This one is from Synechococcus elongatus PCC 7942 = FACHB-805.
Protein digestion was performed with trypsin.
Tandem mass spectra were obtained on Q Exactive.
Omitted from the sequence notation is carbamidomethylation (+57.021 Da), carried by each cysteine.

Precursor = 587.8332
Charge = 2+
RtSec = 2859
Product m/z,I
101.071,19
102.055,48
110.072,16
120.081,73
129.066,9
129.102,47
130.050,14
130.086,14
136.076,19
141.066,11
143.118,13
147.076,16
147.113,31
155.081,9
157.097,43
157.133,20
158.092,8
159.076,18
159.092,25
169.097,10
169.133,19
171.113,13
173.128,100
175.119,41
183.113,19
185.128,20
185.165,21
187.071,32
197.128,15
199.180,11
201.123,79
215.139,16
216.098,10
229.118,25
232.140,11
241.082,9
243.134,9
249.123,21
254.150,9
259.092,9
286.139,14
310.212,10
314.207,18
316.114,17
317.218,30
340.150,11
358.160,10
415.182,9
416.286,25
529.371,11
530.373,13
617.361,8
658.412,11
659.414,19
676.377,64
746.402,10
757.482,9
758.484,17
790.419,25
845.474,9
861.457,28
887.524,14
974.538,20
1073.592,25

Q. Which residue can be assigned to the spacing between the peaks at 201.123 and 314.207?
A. Peak-to-peak difference 113.084; matches leucine or isoleucine (L/I), residue mass 113.084.

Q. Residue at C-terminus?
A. Arginine (R).

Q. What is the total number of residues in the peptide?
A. The peptide has 11 residues.

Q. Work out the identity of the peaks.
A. {"175.119": "y1 +R", "232.140": "y2 +G", "676.377": "y6", "790.419": "y7 +N", "861.457": "y8 +A", "974.538": "y9 +L", "201.123": "b2 +SI", "314.207": "b3 +L", "158.092": "y1-NH3", "183.113": "b2-H2O", "173.128": "a2", "136.076": "imm(Y)"}

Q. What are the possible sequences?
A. SILANPAYLGR [confident]

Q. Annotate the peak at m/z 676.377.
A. The peak at m/z 676.377 comes from y6, that is, the last 6 residues (PAYLGR), charge 1+.

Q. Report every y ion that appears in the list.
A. y1, y2, y6, y7, y8 and y9.